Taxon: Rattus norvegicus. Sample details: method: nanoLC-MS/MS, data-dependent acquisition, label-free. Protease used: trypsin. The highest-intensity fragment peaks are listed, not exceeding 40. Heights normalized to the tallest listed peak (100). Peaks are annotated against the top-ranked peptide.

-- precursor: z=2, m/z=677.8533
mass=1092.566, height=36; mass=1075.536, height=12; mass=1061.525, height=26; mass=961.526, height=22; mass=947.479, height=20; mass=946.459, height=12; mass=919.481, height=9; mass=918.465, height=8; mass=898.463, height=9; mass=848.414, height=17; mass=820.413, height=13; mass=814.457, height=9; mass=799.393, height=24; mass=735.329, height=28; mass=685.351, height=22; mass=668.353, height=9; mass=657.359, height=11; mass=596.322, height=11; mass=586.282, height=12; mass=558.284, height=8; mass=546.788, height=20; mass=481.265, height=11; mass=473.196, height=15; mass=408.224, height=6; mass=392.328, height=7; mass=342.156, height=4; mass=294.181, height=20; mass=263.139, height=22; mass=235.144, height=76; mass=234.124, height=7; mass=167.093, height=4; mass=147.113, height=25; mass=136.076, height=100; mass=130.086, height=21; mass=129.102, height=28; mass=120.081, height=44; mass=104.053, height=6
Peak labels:
147.11 → y1
294.18 → y2
408.22 → y3
814.46 → y6
961.53 → y7
481.27 → y7^2+
1092.57 → y8
546.79 → y8^2+
596.32 → y9^2+
263.14 → b2
735.33 → b5
848.41 → b6
947.48 → b7
1061.53 → b8
129.10 → y1-H2O
130.09 → y1-NH3
1075.54 → y8-NH3
235.14 → a2
820.41 → a6
919.48 → a7
342.16 → FH(cam) internal
473.20 → MFH(cam) internal
586.28 → MFH(cam)L internal
104.05 → immonium M
120.08 → immonium F
136.08 → immonium Y
Call: YVMFH(cam)LVNFK
Chance of being right: 0.90
Lower-ranked matches: -
Formula: C66H95N15O14S
Share of listed intensity explained: 84%
Cleavages seen: 9 of 9
Measured neutral mass: 1353.692 Da